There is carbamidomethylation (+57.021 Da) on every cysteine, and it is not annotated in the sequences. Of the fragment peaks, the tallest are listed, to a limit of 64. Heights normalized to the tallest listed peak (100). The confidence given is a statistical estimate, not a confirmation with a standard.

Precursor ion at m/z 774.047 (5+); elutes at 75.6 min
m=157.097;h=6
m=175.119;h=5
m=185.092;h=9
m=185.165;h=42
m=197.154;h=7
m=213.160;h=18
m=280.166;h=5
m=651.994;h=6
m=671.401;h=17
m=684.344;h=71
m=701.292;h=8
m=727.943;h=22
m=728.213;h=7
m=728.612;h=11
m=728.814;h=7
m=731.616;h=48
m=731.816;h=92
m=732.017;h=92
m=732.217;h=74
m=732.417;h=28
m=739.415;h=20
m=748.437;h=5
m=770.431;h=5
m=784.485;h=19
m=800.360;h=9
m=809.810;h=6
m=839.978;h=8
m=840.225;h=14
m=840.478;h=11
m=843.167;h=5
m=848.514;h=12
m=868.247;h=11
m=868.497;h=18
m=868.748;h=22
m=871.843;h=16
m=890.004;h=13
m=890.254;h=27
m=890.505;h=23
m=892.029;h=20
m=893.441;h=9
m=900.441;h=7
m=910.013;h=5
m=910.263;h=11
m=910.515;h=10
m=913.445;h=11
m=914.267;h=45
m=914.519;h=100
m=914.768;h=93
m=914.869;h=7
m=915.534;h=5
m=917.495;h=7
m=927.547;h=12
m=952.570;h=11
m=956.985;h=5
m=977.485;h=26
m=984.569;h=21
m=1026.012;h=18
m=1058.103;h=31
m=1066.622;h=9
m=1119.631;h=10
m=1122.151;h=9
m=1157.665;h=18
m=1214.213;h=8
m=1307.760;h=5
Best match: VLPSICNEVLKSVIAKFNASQLITQRQQVSLLIR
Estimated confidence: probable, 90%
Modified residues: only the fixed ones
Theoretical neutral mass: 3865.1975 Da
Explained intensity: 46%
Taxon: Drosophila melanogaster
Observed mass: 3865.199 Da
Order taken from the database: V1-L2, P3-I5, C6-E8, V9-K11, S12-V13, T24-I33
Matched peaks:
m=157.097;h=6 [?]
m=175.119;h=5 [y1]
m=185.092;h=9 [?]
m=185.165;h=42 [a2]
m=197.154;h=7 [?]
m=213.160;h=18 [b2]
m=280.166;h=5 [?]
m=651.994;h=6 [?]
m=671.401;h=17 [y11++]
m=684.344;h=71 [?]
m=701.292;h=8 [PSICNE internal]
m=727.943;h=22 [y12++]
m=728.213;h=7 [?]
m=728.612;h=11 [?]
m=728.814;h=7 [?]
m=731.616;h=48 [y32^5]
m=731.816;h=92 [y32^5 13C]
m=732.017;h=92 [y32^5 13C2]
m=732.217;h=74 [y32^5 13C3]
m=732.417;h=28 [?]
m=739.415;h=20 [?]
m=748.437;h=5 [y19+++]
m=770.431;h=5 [?]
m=784.485;h=19 [y13++]
m=800.360;h=9 [?]
m=809.810;h=6 [y21+++]
m=839.978;h=8 [?]
m=840.225;h=14 [?]
m=840.478;h=11 [?]
m=843.167;h=5 [?]
m=848.514;h=12 [y14++]
m=868.247;h=11 [?]
m=868.497;h=18 [?]
m=868.748;h=22 [?]
m=871.843;h=16 [y23+++]
m=890.004;h=13 [?]
m=890.254;h=27 [?]
m=890.505;h=23 [?]
m=892.029;h=20 [y15++]
m=893.441;h=9 [?]
m=900.441;h=7 [?]
m=910.013;h=5 [?]
m=910.263;h=11 [?]
m=910.515;h=10 [?]
m=913.445;h=11 [b8]
m=914.267;h=45 [?]
m=914.519;h=100 [?]
m=914.768;h=93 [?]
m=914.869;h=7 [?]
m=915.534;h=5 [?]
m=917.495;h=7 [?]
m=927.547;h=12 [y16++]
m=952.570;h=11 [?]
m=956.985;h=5 [?]
m=977.485;h=26 [?]
m=984.569;h=21 [y17++]
m=1026.012;h=18 [?]
m=1058.103;h=31 [y18++]
m=1066.622;h=9 [?]
m=1119.631;h=10 [y29+++]
m=1122.151;h=9 [y19++]
m=1157.665;h=18 [y20++]
m=1214.213;h=8 [y21++]
m=1307.760;h=5 [?]

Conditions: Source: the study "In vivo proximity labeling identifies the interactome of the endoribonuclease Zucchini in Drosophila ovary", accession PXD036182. Organism(s): Drosophila melanogaster. Sample details: material: ovary; genotype: transgenic Zucchini-TurboID; treatment: bait: Zucchini-TurboID; extract: streptavidin-enriched biotinylated peptides. Proteolysis: trypsin. Instrument: Orbitrap Eclipse; fragmentation: HCD.